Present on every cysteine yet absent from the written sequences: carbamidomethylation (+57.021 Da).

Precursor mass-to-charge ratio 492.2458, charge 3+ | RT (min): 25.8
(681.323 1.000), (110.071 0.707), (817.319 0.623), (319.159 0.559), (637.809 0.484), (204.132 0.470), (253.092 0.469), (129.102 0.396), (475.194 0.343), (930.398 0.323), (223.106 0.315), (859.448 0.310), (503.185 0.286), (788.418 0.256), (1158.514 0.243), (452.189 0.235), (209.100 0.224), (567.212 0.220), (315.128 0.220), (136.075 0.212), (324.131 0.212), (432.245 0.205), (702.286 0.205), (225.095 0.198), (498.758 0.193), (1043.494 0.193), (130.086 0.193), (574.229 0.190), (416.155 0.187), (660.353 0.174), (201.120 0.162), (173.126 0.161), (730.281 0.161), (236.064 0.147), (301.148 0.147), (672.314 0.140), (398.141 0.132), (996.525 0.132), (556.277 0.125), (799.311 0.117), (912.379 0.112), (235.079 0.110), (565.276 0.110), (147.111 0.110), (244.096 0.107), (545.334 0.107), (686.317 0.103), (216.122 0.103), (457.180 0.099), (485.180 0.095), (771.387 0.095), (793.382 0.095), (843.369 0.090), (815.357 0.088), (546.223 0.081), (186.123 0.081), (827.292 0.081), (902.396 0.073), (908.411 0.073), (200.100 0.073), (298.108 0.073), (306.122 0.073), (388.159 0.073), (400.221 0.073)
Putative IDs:
- LSYDHAQDIIDGK [99%]
Modified residues: none | Chemical formula: C64H99N17O23 | Mass error: +3.8 ppm | Explained intensity: 66% | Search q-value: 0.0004 | Measured neutral mass: 1473.716 Da | Residues whose order the peaks leave open: none
Peak assignments:
| m/z | ion |
|---|---|
| 147.111 | y1 |
| 204.132 | y2 |
| 319.159 | y3 |
| 432.245 | y4 |
| 545.334 | y5 |
| 660.353 | y6 |
| 788.418 | y7 |
| 859.448 | y8 |
| 996.525 | y9 |
| 498.758 | y9(2+) |
| 556.277 | y10(2+) |
| 637.809 | y11(2+) |
| 681.323 | y12(2+) |
| 201.120 | b2 |
| 815.357 | b7 |
| 930.398 | b8 |
| 1043.494 | b9 |
| 129.102 | y1-H2O |
| 130.086 | y1-NH3 |
| 186.123 | y2-H2O |
| 301.148 | y3-H2O |
| 771.387 | y7-NH3 |
| 672.314 | y12-H2O(2+) |
| 912.379 | b8-H2O |
| 457.180 | b8-NH3(2+) |
| 173.126 | a2 |
| 902.396 | a8 |
| 253.092 | internal DH |
| 315.128 | internal AQD |
| 324.131 | internal DHA |
| 416.155 | internal YDH |
| 452.189 | internal DHAQ |
| 503.185 | internal SYDH |
| 110.071 | imm H |
| 136.075 | imm Y |

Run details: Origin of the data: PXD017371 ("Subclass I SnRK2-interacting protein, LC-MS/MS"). Origin (species): Arabidopsis thaliana. Subclass I SnRK2-GFP or GFP-only expressing Arabidopsis seedlings were treated with mannitol and immunoprecipitated with anti-GFP beads to find interacting proteins. Identified by LC-MS/MS, with GFP-only plants as the control for nonspecific binders. The sample: material: seedlings, GFP immunoprecipitate; extract: anti-GFP co-immunoprecipitation. The digestion used trypsin. Run on TripleTOF 5600.